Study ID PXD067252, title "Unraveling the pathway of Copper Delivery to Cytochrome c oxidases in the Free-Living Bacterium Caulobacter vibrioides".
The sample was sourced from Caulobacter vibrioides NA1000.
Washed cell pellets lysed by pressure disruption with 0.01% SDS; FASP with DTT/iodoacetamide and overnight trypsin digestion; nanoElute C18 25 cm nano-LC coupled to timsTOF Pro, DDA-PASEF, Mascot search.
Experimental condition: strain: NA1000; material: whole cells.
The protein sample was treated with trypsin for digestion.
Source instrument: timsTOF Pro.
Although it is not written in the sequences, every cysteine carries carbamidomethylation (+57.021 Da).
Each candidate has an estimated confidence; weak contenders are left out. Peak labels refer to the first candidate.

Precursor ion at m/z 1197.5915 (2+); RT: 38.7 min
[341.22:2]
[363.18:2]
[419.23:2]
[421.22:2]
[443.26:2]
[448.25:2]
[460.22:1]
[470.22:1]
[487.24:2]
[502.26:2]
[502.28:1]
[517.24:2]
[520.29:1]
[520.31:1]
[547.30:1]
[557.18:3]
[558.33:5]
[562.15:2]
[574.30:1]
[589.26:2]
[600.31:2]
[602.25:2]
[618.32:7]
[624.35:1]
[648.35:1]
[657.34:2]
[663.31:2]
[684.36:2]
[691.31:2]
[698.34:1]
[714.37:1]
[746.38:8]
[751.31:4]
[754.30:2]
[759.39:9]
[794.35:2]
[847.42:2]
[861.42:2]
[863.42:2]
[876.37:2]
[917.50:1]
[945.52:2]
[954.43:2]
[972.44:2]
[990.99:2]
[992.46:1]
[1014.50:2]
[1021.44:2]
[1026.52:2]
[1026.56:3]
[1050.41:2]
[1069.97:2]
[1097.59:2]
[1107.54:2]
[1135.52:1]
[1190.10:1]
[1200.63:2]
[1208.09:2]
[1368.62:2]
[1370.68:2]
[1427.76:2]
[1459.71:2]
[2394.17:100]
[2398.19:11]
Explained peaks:
y4-NH3 443.26
b6 547.30
b7-H2O 600.31
b7 618.32
b8-H2O 657.34
b9 746.38
y7 759.39
b10 861.42
b11 1021.44
y10 1026.56
y11 1097.59
b14 1368.62
precursor 2394.17
Best candidate: LGAYAAAGADCLYAPAVSDPAEIK
Estimated probability: 90%
Mods: only the fixed ones; Monoisotopic mass: 2393.1573 Da; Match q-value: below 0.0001; Protein match: PEP phosphonomutase related enzyme (CCNA_01980, A0A0H3CAU0); Organism: Caulobacter vibrioides; Measured neutral mass: 2393.168 Da; Residues the ladder does not order: L1-A6, G8-A9, L12-Y13, P15-V17, S18-K24